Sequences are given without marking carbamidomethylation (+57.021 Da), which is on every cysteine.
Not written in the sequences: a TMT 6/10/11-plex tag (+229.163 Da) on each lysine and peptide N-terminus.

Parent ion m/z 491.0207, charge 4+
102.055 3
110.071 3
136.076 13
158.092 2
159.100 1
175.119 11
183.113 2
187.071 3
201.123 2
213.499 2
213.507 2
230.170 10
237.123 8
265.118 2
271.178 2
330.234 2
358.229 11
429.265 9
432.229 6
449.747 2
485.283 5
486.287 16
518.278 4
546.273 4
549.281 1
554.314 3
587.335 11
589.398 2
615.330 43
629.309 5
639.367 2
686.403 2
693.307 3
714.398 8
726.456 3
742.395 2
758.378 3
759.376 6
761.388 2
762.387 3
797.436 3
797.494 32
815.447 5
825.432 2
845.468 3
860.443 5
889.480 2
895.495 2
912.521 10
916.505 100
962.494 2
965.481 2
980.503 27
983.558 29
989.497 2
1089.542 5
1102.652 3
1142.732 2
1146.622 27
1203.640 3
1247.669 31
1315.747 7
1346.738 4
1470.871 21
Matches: {"QAGEVTYADAHKGR": 0.99}
Elemental formula: C79[13C]8H139N23[15N]2O26 | Precursor mass error: +0.2 ppm | Bonds covered: 12 of 13 | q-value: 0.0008 | Source protein: Serine/arginine-rich splicing factor 4 (SRSF4, Q08170) | Protein positions: 126-139 | Protein's organism: Homo sapiens | Residues the ladder does not order: K12-G13
Assigned peaks:
102.055 3 immonium E
110.071 3 immonium H
136.076 13 immonium Y
158.092 2 y1-NH3
159.100 1 none
175.119 11 y1
183.113 2 int VT-H2O
187.071 3 int GE
201.123 2 int VT
213.499 2 none
213.507 2 none
230.170 10 intact tag
237.123 8 int TY-CO
265.118 2 int TY
271.178 2 none
330.234 2 a1
358.229 11 b1
429.265 9 b2
432.229 6 none
449.747 2 none
485.283 5 none
486.287 16 b3
518.278 4 none
546.273 4 none
549.281 1 none
554.314 3 none
587.335 11 a4
589.398 2 y3
615.330 43 b4
629.309 5 none
639.367 2 none
686.403 2 a5
693.307 3 none
714.398 8 b5
726.456 3 y4
742.395 2 none
758.378 3 none
759.376 6 none
761.388 2 none
762.387 3 none
797.436 3 b6-H2O
797.494 32 y5
815.447 5 b6
825.432 2 none
845.468 3 none
860.443 5 none
889.480 2 none
895.495 2 y6-NH3
912.521 10 y6
916.505 100 none
962.494 2 none
965.481 2 none
980.503 27 none
983.558 29 y7
989.497 2 none
1089.542 5 none
1102.652 3 none
1142.732 2 none
1146.622 27 y8
1203.640 3 none
1247.669 31 y9
1315.747 7 none
1346.738 4 y10
1470.871 21 none

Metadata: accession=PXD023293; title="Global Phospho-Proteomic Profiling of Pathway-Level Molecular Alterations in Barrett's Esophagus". Material from Homo sapiens was analysed. The sample: material: esophageal biopsy; multiplexed: Barrett's esophagus, paired adjacent normal and non-Barrett's control biopsies. Cleaved with trypsin. MS instrument: Q Exactive HF-X. Note that fragments of known charge are reported as if singly charged.